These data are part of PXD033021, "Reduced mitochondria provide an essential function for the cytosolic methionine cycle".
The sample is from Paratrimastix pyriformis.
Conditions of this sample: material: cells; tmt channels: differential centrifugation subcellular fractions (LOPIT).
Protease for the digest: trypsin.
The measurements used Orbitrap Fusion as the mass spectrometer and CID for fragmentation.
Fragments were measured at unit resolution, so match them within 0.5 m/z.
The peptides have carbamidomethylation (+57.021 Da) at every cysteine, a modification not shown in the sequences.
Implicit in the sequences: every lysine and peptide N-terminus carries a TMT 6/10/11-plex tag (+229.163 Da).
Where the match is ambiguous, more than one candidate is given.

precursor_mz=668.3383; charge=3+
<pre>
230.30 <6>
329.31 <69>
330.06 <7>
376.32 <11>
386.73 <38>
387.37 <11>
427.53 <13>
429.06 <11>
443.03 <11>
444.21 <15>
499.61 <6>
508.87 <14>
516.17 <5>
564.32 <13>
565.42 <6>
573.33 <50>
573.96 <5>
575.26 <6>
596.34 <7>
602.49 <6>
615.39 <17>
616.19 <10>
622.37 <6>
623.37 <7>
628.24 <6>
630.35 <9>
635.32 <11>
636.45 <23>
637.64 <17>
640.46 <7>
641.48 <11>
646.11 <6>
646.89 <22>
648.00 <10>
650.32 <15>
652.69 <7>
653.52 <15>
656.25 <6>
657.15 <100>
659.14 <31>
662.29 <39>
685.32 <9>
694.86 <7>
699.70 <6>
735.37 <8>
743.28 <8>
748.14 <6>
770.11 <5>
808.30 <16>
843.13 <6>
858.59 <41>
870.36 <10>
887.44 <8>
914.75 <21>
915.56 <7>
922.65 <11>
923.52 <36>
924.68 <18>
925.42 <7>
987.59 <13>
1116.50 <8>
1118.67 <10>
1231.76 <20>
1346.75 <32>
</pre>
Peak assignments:
* 329.31 = y_6 2+
* 386.73 = y_7 2+
* 887.44 = y_8
* 508.87 = y_9 2+
* 573.33 = y_10 2+
* 694.86 = y_13 2+
* 615.39 = b_4
* 858.59 = b_7
* 987.59 = b_8
* 1116.50 = b_9
* 1231.76 = b_10
* 1346.75 = b_11
* 640.46 = y_6-NH3
* 564.32 = y_10-H2O 2+
* 843.13 = y_16-H2O 2+
* 444.21 = y_3 or y_8 2+
* 662.29 = p-H2O 3+
First choice: AQSVGADEEDDGGVLRR (very high, 99%)
Formula: C78[13C]4H136N25[15N]O32
Calculated mass: 2001.9919 Da
Error: +0.6 ppm
Explained intensity: 40%
Backbone bonds with an ion: 6 of 16
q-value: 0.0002
Source protein: UPF0769 protein C21orf59 (PAPYR_7799, A0ABQ8UFH2)